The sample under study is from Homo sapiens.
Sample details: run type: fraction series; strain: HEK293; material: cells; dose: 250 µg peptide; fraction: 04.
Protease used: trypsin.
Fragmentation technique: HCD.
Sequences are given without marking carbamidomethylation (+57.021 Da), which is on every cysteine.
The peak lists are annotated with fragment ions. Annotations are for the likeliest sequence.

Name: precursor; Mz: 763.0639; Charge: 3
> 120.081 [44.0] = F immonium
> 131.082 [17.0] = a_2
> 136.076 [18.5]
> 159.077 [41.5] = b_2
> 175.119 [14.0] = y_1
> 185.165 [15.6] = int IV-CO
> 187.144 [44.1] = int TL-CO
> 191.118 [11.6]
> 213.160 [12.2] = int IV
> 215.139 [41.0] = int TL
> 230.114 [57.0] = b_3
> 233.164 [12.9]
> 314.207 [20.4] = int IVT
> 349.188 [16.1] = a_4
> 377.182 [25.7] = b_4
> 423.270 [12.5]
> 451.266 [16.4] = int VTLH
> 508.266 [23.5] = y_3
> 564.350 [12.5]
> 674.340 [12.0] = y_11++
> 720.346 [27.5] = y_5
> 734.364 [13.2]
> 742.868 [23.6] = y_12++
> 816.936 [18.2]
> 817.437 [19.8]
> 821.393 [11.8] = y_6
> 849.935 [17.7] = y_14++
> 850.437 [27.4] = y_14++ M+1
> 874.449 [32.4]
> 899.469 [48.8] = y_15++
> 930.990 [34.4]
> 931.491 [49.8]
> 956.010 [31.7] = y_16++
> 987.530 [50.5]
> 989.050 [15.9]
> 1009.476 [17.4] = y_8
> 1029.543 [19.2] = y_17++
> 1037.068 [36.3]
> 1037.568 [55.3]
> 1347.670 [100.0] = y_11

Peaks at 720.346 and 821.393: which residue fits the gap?
A residue mass of 101.048, that of threonine (T), matches the observed gap of 101.047.

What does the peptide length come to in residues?
Length: 20 residues.

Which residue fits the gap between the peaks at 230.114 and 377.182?
Observed 147.068, residue mass 147.068, matched to phenylalanine (F).

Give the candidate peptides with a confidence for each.
SAAFIVTLHPLQSTTPDFWR [99%]

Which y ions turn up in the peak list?
y1, y3, y5, y6, y8, y11, y12, y14, y15, y16 and y17.

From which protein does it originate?
Receptor-type tyrosine-protein phosphatase U (PTPRU, Q92729), residues 1244 to 1263.

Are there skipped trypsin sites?
There are none.